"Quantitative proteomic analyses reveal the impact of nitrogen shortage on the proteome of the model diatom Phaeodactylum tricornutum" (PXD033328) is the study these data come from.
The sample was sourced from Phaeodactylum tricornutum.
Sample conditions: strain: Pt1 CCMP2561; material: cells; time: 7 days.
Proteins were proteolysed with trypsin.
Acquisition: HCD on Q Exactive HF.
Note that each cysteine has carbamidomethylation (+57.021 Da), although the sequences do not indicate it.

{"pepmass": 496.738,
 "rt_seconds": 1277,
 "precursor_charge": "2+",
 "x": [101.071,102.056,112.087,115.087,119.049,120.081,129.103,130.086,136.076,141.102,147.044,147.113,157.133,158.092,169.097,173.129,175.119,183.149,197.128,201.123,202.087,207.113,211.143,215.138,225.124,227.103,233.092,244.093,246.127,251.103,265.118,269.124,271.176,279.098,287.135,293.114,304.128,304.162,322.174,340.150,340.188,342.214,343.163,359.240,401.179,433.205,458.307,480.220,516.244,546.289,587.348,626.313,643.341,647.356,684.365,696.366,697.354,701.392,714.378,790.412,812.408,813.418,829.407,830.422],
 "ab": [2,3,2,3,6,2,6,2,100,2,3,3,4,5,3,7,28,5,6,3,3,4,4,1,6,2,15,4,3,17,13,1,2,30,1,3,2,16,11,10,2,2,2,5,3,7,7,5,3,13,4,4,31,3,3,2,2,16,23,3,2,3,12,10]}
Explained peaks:
175.119,y(1)
304.162,y(2)
433.205,y(3)
546.289,y(4)
643.341,y(5)
322.174,y(5)++
714.378,y(6)
829.407,y(7)
279.098,b(2)
158.092,y(1)-NH3
287.135,y(2)-NH3
626.313,y(5)-NH3
696.366,y(6)-H2O
697.354,y(6)-NH3
251.103,a(2)
141.102,int(AP-CO)
169.097,int(AP)
183.149,int(PL-CO)
211.143,int(PL)
340.188,int(PLE)
102.056,imm(E)
112.087,imm(R-NH3)
136.076,imm(Y)
Matches:
1) YDAPLEER - confident
Modifications: none; Chemical formula: C43H65N11O16; Calculated mass: 991.4611 Da; Bond coverage: 7 of 7; Source protein: Uncharacterized protein (PHATRDRAFT_49212, B7G9U8); Residues: 179-186; Organism: Phaeodactylum tricornutum; Measured neutral mass: 991.461 Da; Order not shown by the fragments: none